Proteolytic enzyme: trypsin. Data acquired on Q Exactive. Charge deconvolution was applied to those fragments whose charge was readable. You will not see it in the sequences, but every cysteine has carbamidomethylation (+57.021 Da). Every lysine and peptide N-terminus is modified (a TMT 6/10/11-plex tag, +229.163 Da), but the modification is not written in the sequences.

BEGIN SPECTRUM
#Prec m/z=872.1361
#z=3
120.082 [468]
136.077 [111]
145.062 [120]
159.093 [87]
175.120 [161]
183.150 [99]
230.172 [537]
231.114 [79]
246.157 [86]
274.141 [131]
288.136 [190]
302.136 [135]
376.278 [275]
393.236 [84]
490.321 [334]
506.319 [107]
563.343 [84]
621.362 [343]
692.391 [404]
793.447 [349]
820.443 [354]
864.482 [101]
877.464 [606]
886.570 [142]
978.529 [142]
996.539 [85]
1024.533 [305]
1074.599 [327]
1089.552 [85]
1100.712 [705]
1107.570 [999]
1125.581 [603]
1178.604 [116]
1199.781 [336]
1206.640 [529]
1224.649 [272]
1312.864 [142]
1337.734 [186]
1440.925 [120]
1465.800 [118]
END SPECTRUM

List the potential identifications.
YLGEQGFTVLVAENATAMNK
Assignment confidence: 0.99
Competing matches: none

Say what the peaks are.
120.082 -> imm(F) | 136.077 -> imm(Y) | 230.172 -> tag ion | 376.278 -> y1+ | 393.236 -> b1+ | 490.321 -> y2+ | 506.319 -> b2+ | 563.343 -> b3+ | 621.362 -> y3+ | 793.447 -> y5+ | 820.443 -> b5+ | 864.482 -> y6+ | 877.464 -> b6+ | 978.529 -> y7+ | 996.539 -> a7+ | 1024.533 -> b7+ | 1089.552 -> y8-H2O+ | 1107.570 -> y8+ | 1125.581 -> b8+ | 1178.604 -> y9+ | 1206.640 -> b9-H2O+ | 1224.649 -> b9+ | 1337.734 -> b10+

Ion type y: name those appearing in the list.
y1, y2, y3, y5, y6, y7, y8 and y9.

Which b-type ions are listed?
b1, b2, b3, b5, b6, b7, b8, b9 and b10.

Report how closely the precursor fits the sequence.
The m/z should be 872.1365 in theory, so the error is -0.5 ppm.